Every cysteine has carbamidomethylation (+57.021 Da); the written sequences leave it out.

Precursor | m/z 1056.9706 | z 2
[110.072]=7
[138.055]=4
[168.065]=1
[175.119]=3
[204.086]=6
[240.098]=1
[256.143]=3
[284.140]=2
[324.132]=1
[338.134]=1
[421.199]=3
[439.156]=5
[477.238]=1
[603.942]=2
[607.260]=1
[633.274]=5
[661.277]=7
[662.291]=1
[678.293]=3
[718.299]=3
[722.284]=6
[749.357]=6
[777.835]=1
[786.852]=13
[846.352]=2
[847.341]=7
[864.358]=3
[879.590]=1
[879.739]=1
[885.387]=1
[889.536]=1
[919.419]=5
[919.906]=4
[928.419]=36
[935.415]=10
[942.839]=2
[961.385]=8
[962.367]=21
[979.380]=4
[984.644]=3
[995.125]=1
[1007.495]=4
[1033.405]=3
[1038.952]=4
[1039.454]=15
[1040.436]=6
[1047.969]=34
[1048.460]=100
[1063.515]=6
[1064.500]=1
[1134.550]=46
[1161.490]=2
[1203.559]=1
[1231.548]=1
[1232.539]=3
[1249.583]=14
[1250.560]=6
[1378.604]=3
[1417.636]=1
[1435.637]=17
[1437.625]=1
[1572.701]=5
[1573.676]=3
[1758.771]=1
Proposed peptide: QEPWHGEN[Deamidated]AKGESGQSTNR, probability 99%
Mods: deamidation on N8
Molecular formula: C86H129N29O34
Theoretical neutral mass: 2111.9257 Da
Neutral mass: 2111.927 Da
Fragment matches:
[110.072]=7 "imm(H)"
[138.055]=4 "?"
[168.065]=1 "?"
[175.119]=3 "y1"
[204.086]=6 "?"
[240.098]=1 "b2-H2O"
[256.143]=3 "PW-CO internal"
[284.140]=2 "PW internal"
[324.132]=1 "HGE internal"
[338.134]=1 "b3-NH3"
[421.199]=3 "PWH internal"
[439.156]=5 "HGEN[Deamidated] internal"
[477.238]=1 "y4"
[603.942]=2 "?"
[607.260]=1 "PWHGE internal"
[633.274]=5 "?"
[661.277]=7 "b5-NH3"
[662.291]=1 "?"
[678.293]=3 "b5"
[718.299]=3 "b6-NH3"
[722.284]=6 "PWHGEN[Deamidated] internal"
[749.357]=6 "y7"
[777.835]=1 "y15-H2O++"
[786.852]=13 "y15++"
[846.352]=2 "b7-H2O"
[847.341]=7 "b7-NH3"
[864.358]=3 "b7"
[879.590]=1 "?"
[879.739]=1 "?"
[885.387]=1 "?"
[889.536]=1 "?"
[919.419]=5 "y17-H2O++"
[919.906]=4 "y17-NH3++"
[928.419]=36 "y17++"
[935.415]=10 "y9"
[942.839]=2 "?"
[961.385]=8 "b8-H2O"
[962.367]=21 "b8-NH3"
[979.380]=4 "b8"
[984.644]=3 "?"
[995.125]=1 "?"
[1007.495]=4 "?"
[1033.405]=3 "b9-NH3"
[1038.952]=4 "?"
[1039.454]=15 "?"
[1040.436]=6 "?"
[1047.969]=34 "prec-H2O++"
[1048.460]=100 "prec-NH3++"
[1063.515]=6 "y10"
[1064.500]=1 "?"
[1134.550]=46 "y11"
[1161.490]=2 "b10-NH3"
[1203.559]=1 "?"
[1231.548]=1 "y12-H2O"
[1232.539]=3 "y12-NH3"
[1249.583]=14 "y12"
[1250.560]=6 "?"
[1378.604]=3 "y13"
[1417.636]=1 "y14-H2O"
[1435.637]=17 "y14"
[1437.625]=1 "?"
[1572.701]=5 "y15"
[1573.676]=3 "?"
[1758.771]=1 "y16"

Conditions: The material is from Homo sapiens. Experimental condition: material: ejaculated spermatozoa. The protease used was trypsin. Fragmentation by HCD.